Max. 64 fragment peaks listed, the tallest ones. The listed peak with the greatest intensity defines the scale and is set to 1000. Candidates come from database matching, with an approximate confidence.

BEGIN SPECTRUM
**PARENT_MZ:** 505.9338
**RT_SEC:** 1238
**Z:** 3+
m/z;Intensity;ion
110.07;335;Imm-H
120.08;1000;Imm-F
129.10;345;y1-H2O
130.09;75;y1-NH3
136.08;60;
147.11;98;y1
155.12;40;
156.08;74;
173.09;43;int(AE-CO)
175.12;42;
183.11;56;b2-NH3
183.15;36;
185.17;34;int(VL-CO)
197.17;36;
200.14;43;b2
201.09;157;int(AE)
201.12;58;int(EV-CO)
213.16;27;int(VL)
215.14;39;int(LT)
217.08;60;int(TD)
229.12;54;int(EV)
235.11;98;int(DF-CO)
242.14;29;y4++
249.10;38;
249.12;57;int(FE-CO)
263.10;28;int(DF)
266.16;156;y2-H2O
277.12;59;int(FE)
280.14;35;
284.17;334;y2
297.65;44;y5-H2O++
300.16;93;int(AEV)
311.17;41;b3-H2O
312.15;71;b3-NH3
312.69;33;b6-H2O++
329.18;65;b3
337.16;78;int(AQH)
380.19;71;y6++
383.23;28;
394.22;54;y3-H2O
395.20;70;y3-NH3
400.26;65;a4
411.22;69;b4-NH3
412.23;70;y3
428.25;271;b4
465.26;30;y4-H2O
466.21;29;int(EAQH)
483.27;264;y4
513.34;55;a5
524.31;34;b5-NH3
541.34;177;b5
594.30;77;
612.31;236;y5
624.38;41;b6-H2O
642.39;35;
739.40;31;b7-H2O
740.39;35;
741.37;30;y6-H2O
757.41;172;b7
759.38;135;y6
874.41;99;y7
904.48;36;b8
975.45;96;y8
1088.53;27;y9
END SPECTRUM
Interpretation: KAEVLTDFEAQHK
Assignment confidence: confident, 99%
PTMs: none; Chemical formula: C67H106N18O22; Calculated monoisotopic mass: 1514.7729 Da; Precursor error: +4.4 ppm; Intensity explained: 91%; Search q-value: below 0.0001; Measured neutral mass: 1514.780 Da; Order taken from the database: K1-A2

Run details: The sample was digested using trypsin. Spectrometer: Q Exactive HF.